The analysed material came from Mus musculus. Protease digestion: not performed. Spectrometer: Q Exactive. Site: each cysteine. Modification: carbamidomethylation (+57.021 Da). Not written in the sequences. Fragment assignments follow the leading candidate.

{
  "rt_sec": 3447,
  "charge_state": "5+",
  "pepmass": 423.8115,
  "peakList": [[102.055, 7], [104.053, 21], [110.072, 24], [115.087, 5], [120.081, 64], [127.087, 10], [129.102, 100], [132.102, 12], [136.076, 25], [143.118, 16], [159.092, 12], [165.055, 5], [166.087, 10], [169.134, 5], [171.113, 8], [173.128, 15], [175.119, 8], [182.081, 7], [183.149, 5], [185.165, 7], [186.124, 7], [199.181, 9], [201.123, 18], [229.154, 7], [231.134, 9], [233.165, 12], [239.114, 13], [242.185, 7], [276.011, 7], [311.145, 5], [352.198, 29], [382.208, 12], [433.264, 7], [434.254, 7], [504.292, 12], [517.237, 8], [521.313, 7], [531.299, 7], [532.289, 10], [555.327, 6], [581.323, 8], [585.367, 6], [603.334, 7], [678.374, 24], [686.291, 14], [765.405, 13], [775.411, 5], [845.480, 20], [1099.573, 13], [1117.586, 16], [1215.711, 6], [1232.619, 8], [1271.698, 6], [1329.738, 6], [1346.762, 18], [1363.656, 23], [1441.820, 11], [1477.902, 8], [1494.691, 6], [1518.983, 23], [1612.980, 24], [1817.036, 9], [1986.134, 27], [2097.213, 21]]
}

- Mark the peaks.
  y3 = 434.254; y4 = 581.323; y5 = 678.374; y6 = 765.405; y9 = 1117.586; y10 = 1232.619; y11 = 1363.656; y12 = 1494.691; b2 = 239.114; b3 = 352.198; y1-H2O = 129.102; y9-H2O = 1099.573; b5-H2O = 532.289; imm(M) = 104.053; imm(H) = 110.072; imm(F) = 120.081

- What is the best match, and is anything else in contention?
  - THLPTAMMDHSKSPFMRK: 0.99

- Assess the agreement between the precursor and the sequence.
  Theoretical m/z = 423.8117, thus error = -0.6 ppm.